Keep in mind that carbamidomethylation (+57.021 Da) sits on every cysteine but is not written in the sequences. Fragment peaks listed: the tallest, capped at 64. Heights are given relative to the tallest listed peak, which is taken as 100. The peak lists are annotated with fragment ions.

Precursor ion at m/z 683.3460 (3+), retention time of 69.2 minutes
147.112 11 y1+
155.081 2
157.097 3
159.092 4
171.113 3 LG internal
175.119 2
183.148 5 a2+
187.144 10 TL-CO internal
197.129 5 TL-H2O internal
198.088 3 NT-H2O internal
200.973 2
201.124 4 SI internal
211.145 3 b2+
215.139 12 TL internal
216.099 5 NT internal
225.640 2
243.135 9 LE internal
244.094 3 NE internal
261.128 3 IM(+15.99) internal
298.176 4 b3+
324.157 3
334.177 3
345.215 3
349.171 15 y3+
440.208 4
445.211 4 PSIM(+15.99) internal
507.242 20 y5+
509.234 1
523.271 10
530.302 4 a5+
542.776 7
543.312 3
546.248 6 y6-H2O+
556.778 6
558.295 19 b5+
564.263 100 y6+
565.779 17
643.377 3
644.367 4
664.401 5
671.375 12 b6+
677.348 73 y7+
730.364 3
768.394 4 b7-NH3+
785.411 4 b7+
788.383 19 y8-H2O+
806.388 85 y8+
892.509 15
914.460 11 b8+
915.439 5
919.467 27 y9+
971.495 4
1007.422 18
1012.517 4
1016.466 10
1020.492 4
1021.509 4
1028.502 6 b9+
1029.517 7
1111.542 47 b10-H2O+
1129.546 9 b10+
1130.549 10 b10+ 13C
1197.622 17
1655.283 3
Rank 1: LPSIM(+15.99)INENTLELGGTSDK [0.98]
Monoisotopic mass: 2047.0143 Da; Precursor mass error: +0.9 ppm; Measured neutral mass: 2047.016 Da

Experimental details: The sample under study is from Sordaria macrospora. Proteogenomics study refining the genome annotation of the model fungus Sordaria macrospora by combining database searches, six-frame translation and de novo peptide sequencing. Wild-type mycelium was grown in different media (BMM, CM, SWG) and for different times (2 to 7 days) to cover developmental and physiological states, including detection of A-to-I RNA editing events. Cleaved with trypsin.